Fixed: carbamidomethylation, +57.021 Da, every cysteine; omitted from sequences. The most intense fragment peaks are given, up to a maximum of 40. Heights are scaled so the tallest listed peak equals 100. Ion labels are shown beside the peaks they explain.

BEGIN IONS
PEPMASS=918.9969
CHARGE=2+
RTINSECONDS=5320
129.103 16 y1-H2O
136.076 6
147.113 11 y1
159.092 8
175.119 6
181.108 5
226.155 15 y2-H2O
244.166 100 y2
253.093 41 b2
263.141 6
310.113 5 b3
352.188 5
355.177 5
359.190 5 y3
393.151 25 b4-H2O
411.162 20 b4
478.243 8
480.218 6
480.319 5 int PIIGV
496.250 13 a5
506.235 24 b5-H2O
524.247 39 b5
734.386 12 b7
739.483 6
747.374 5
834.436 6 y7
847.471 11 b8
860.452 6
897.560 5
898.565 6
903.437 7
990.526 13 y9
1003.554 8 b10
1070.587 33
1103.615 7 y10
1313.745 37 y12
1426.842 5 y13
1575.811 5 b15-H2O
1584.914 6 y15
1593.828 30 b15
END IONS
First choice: HDGTLPIIGVNTFLDPK
Confidence: high
PTMs: none
Molecular formula: C84H133N21O25
Mass error: +0.6 ppm
Bonds covered: 10 of 16
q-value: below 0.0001
From protein: Fused isobutyryl-CoA mutase (icmF, Q1DA41)
Protein's organism: Myxococcus xanthus
Neutral mass: 1835.979 Da

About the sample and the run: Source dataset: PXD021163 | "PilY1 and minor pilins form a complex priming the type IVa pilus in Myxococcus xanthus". Species sampled: Myxococcus xanthus DK 1622. Sample conditions: strain: DK1622 derivative. Enzyme: trypsin. What were the spectra measured on? Q Exactive.